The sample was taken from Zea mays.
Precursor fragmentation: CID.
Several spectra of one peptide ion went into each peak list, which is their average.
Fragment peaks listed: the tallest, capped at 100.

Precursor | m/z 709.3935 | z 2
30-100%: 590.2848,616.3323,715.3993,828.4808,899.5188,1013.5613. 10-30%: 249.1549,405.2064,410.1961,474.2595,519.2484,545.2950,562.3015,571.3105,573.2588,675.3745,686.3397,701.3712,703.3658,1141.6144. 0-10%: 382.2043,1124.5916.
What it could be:
1. YLQNALVAAALDR (very strong, 99%)
Modifications: none; Molecular formula: C63H104N18O19; Calculated mass: 1416.7725 Da; Matched intensity: 95%; Backbone bonds with an ion: 8 of 12; Order not shown by the fragments: Y1-L2, A10-R13
Peak labels: 249.1549 a2 | 405.2064 b3 | 474.2595 y4 | 519.2484 b4 | 545.2950 y5 | 562.3015 y11-H2O 2+ | 571.3105 y11 2+ | 573.2588 b5-NH3 | 590.2848 b5 | 616.3323 y6 | 675.3745 a6 | 686.3397 b6-NH3 | 703.3658 b6 | 715.3993 y7 | 828.4808 y8 | 899.5188 y9 | 1013.5613 y10 | 1124.5916 y11-NH3 | 1141.6144 y11